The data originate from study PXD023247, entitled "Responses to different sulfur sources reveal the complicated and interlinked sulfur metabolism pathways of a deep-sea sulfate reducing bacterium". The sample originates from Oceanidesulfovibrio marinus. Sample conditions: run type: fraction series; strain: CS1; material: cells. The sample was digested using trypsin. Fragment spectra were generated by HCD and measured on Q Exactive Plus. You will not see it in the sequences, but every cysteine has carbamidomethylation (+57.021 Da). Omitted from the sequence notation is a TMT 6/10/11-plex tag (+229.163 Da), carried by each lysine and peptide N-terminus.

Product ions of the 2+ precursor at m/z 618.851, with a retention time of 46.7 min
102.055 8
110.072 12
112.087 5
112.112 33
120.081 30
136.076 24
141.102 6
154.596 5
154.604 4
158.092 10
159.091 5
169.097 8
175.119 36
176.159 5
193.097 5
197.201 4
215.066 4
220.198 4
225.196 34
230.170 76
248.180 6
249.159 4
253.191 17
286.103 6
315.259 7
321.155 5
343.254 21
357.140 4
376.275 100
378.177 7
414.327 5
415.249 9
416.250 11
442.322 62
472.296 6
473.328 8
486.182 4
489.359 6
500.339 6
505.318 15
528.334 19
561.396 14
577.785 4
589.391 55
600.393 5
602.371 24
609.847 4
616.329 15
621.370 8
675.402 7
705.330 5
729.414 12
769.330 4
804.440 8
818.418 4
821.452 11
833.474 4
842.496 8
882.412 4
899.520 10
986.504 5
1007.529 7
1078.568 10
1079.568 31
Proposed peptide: WAEILGYR
Probability: 0.99
Theoretical neutral mass: 1235.6865 Da
Intensity explained: 28%
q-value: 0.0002
Precursor neutral mass: 1235.687 Da
Peak identities: 102.055 (imm E); 112.087 (imm R-NH3); 136.076 (imm Y); 158.092 (y1-NH3); 159.091 (imm W); 175.119 (y1); 230.170 (cleaved tag); 321.155 (y2-NH3); 378.177 (y3-NH3); 416.250 (b1); 609.847 (p-H2O 2+); 616.329 (b3); 621.370 (y5); 729.414 (b4); 821.452 (y7); 842.496 (b5); 899.520 (b6)